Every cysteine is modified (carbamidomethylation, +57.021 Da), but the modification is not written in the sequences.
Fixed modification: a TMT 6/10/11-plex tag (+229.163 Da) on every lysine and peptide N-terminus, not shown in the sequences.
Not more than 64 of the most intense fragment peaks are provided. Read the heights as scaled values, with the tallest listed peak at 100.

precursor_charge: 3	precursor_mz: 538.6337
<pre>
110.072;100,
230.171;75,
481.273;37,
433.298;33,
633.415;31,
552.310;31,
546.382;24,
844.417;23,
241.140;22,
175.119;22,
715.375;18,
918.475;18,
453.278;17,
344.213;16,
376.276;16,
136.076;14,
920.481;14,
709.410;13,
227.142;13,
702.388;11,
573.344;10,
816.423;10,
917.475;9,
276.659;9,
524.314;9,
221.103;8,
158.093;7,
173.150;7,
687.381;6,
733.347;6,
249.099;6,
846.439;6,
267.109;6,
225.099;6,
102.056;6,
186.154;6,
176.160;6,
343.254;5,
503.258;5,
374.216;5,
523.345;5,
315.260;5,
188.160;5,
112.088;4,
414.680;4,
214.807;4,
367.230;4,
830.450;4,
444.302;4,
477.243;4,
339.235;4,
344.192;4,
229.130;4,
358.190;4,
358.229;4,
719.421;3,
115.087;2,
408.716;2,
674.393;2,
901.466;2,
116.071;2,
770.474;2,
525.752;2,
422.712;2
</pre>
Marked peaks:
- Imm-E, 102.056
- Imm-H, 110.072
- Imm-Y, 136.076
- internal-HS, 225.099
- intact tag, 230.171
- b2++, 241.140
- internal-EH-H2O, 249.099
- internal-EH, 267.109
- b3++, 276.659
- b1+, 344.213
- b4++, 358.190
- y1+, 376.276
- b5++, 422.712
- y2+, 433.298
- a2+, 453.278
- b2+, 481.273
- a3+, 524.314
- b7-H2O++, 525.752
- y3+, 546.382
- b3+, 552.310
- y4+, 633.415
- a4+, 687.381
- b4+, 715.375
- y5+, 770.474
- a5+, 816.423
- b5+, 844.417
Potential peptides:
* NHAYEHSLGK, probability 0.99
Modifications: only the fixed ones | Molecular formula: C66[13C]8H114N18[15N]2O20 | Calculated mass: 1612.8727 Da | Intensity explained: 68% | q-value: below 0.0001 | Organism: Mus musculus | Stretches of unproven order: none

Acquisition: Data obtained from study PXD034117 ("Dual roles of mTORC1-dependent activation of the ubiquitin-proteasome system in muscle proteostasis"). Sampled organism(s): Mus musculus. Recorded for this sample: material: skeletal muscle. Digestion was done with trypsin. Measured on Q Exactive HF.